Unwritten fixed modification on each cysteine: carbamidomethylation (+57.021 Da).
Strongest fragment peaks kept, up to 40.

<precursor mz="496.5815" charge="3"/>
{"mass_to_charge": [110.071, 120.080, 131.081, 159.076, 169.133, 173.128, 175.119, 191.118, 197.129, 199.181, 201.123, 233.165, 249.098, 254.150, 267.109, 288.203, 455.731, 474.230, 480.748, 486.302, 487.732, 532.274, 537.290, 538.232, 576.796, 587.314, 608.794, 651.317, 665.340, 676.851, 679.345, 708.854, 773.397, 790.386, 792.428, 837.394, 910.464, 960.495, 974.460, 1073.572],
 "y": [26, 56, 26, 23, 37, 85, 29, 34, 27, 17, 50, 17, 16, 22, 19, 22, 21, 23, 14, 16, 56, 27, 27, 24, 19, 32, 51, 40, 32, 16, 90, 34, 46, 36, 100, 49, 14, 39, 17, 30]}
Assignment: ASLLEHWLSM[+15.9949]ER [0.99]
Precursor error: -0.8 ppm
Cleavages seen: 8 of 11
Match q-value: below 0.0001
Taxon: Toxoplasma gondii
Neutral mass: 1486.723 Da
What each peak is:
immonium H	110.071
a2	131.081
b2	159.076
y1	175.119
b3-H2O	254.150
y7-CH4SO++	455.731
y4-CH4SO	474.230
y7++	487.732
y4	538.232
y9-CH4SO++	576.796
y5-CH4SO	587.314
y9++	608.794
y5	651.317
y10++	665.340
y11-CH4SO++	676.851
y11++	708.854
y6-CH4SO	773.397
y6	837.394
y7	974.460

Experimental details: This sample is of Toxoplasma gondii ME49 origin. Conditions of this sample: strain: ME49; extract: in-gel tryptic digest. Enzyme: trypsin. Recorded on Orbitrap Eclipse.